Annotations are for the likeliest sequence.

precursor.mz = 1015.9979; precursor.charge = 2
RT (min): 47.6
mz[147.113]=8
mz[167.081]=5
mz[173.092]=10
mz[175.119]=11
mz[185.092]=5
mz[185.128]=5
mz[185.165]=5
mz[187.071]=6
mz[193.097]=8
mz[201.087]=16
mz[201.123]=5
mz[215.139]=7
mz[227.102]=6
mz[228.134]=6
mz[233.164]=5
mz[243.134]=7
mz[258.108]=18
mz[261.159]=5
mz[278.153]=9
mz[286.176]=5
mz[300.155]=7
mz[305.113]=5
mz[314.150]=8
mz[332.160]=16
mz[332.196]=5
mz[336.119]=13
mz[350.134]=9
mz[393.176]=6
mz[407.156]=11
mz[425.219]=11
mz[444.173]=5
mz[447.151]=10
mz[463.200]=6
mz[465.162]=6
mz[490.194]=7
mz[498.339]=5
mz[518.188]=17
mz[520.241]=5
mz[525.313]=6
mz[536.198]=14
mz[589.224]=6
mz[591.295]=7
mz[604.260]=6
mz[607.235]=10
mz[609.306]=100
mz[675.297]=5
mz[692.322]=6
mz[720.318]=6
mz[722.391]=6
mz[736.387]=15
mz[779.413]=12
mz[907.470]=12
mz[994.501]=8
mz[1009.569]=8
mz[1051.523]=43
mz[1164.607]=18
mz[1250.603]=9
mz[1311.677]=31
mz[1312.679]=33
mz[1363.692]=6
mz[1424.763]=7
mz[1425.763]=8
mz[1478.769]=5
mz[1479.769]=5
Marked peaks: 147.11 y1 +K, 278.15 y2 +M, 425.22 y3 +F, 609.31 y5 +PS, 722.39 y6 +L, 779.41 y7 +G, 907.47 y9 +GA, 994.50 y10 +S, 1051.52 y11 +G, 1164.61 y12 +I, 1311.68 y13 +F, 1424.76 y14 +I, 201.09 b2 +AE, 258.11 b3 +G, 536.20 b5 +YD, 607.24 b6 +A, 720.32 b7 +I, 591.30 y5-18, 1478.77 y15-17, 518.19 b5-18, 589.22 b6-18, 173.09 a2, 692.32 a7, 167.08 internal-PS-18, 185.09 internal-PS, 185.13 internal-AI, 187.07 internal-EG, 233.16 internal-IF-28, 261.16 internal-IF, 300.16 internal-DAI, 314.15 internal-PSF-18, 332.16 internal-PSF, 332.20 internal-AIF, 336.12 internal-GYD, 350.13 internal-EGY, 407.16 internal-GYDA, 463.20 internal-PSFM, 465.16 internal-EGYD, 1312.68 y13 iso1, 1425.76 y14 iso1, 1479.77 y15-17 iso1
Interpretation: AEGYDAIFIGSGAGLPSFMK (very high)
Modifications: none; Formula: C93H139N21O28S; Intensity explained: 77%; Cleavages seen: 15 of 19; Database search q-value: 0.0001; From protein: Glutamate synthase (NADPH), homotetrameric (Cthe_0372, A3DCD1); Order not fixed by the main ion series: A1-E2, Y4-D5, G12-A13, P16-S17

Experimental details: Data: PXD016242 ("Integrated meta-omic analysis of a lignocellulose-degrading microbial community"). Sample conditions: organism: SEM1b microbial consortium (Ruminiclostridium thermocellum, Coprothermobacter proteolyticus, Methanothermobacter thermautotrophicus and others); material: cells from culture; medium: spruce cellulose medium; time: 18 h. Cleavage enzyme: trypsin. The fragmentation method was HCD, and the measurements were made on Q Exactive.